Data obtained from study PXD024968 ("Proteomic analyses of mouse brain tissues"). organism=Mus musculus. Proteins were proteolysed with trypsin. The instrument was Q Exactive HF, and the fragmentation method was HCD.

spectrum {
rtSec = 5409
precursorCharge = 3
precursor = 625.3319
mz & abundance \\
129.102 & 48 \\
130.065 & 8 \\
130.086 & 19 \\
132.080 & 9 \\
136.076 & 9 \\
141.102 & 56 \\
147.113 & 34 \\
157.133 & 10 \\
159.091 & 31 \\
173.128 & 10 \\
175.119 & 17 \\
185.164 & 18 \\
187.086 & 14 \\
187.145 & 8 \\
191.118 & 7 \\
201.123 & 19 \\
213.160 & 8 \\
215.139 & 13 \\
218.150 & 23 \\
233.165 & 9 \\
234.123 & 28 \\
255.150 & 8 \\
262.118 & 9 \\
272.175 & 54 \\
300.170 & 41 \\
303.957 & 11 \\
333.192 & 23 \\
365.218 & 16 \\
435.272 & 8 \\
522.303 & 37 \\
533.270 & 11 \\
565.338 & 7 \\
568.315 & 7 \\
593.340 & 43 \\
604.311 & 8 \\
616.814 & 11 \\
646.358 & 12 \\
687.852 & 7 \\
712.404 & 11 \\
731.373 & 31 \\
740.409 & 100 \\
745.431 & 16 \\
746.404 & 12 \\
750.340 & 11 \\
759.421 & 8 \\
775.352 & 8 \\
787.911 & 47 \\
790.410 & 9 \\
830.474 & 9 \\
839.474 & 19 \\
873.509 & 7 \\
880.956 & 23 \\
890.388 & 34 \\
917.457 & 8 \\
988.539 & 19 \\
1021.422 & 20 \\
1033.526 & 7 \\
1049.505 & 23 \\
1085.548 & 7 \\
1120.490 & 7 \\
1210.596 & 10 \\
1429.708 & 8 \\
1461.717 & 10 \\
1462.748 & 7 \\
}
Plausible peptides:
#1 IWISNGGLADIFTVFAK plus a sodium ion in place of a proton (+21.982 Da), site not determined	probable, 90%
From protein: Very long-chain specific acyl-CoA dehydrogenase, mitochondrial (Acadvl, P50544) | Location: 249-265 | Species: Mus musculus | Neutral mass: 1872.974 Da
Identified fragments:
| m/z | ion |
|---|---|
| 129.10 | y1-H2O |
| 130.09 | y1-NH3 |
| 147.11 | y1 |
| 159.09 | W immonium |
| 201.12 | y2-NH3 |
| 218.15 | y2 |
| 272.18 | a2 |
| 300.17 | b2 |
| 365.22 | y3 |
| 565.34 | y5 |
| 687.85 | y13++ |
| 712.40 | y6 |
| 731.37 | y14++ |
| 787.91 | y15++ |
| 880.96 | y16++ |
| 1033.53 | y9 |
| 1049.51 | b10 |
| 1461.72 | y14 |